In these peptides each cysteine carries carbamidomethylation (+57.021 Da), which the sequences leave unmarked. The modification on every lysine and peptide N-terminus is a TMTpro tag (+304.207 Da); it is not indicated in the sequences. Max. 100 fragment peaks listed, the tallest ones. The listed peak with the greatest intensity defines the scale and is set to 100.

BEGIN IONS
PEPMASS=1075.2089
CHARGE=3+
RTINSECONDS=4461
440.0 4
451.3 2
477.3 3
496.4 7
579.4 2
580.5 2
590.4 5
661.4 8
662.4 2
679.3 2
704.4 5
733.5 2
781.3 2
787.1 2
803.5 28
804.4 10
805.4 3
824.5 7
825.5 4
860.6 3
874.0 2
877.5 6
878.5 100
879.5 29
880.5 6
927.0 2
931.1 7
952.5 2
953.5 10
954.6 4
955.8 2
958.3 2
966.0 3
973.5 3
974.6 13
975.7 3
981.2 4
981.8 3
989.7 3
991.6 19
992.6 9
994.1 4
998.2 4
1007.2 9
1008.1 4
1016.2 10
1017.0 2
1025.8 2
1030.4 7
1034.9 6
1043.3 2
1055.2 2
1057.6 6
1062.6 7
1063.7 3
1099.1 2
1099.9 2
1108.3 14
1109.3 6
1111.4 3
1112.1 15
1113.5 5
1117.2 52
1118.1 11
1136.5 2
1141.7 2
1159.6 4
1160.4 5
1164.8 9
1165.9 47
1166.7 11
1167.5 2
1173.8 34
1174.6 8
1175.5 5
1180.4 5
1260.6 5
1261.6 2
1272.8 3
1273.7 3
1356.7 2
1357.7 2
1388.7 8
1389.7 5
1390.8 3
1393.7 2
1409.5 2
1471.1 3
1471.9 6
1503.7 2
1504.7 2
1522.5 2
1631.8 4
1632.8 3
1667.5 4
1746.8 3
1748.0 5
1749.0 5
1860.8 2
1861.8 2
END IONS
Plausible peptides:
1) TALAYECFQDQDNSTLALPSDQK (0.99)
Mods: only the fixed ones
Chemical formula: C127[13C]14H221N31[15N]4O48S
Precursor mass error: +1.5 ppm
Backbone bonds with an ion: 17 of 22
Protein's organism: Homo sapiens
Residues whose order the peaks leave open: T1-A2, T15-L16, P19-Q22
Annotated peaks: 451.3 = y1+; 477.3 = b2+; 496.4 = y6++; 590.4 = b3+; 661.4 = b4+; 662.4 = b4+ isotope; 824.5 = b5+; 825.5 = b5+ isotope; 874.0 = b12++; 878.5 = y5+; 879.5 = y5+ isotope; 931.1 = b13++; 953.5 = b6+; 954.6 = b6+ isotope; 974.6 = b14++; 991.6 = y6+; 992.6 = y6+ isotope; 1016.2 = b15-H2O++; 1062.6 = y7+; 1063.7 = y7+ isotope; 1108.3 = b17-H2O++; 1113.5 = b7+; 1117.2 = b17++; 1164.8 = b18-H2O++; 1173.8 = b18++; 1260.6 = b8+; 1261.6 = b8+ isotope; 1388.7 = b9+; 1389.7 = b9+ isotope; 1503.7 = b10+; 1504.7 = b10+ isotope; 1631.8 = b11+; 1632.8 = b11+ isotope; 1746.8 = b12+; 1860.8 = b13+; 1861.8 = b13+ isotope

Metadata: The specimen is from Homo sapiens. Recorded for this sample: material: retina (macular punch inferior to fovea); mixed in multiplex: post-mortem interval 12 h and 18 h, 7 donors; fraction: high pH fraction 23% acetonitrile. The protein sample was treated with trypsin for digestion. Data were collected with CID fragmentation on Orbitrap Eclipse. Fragment m/z values are accurate only to about 0.5.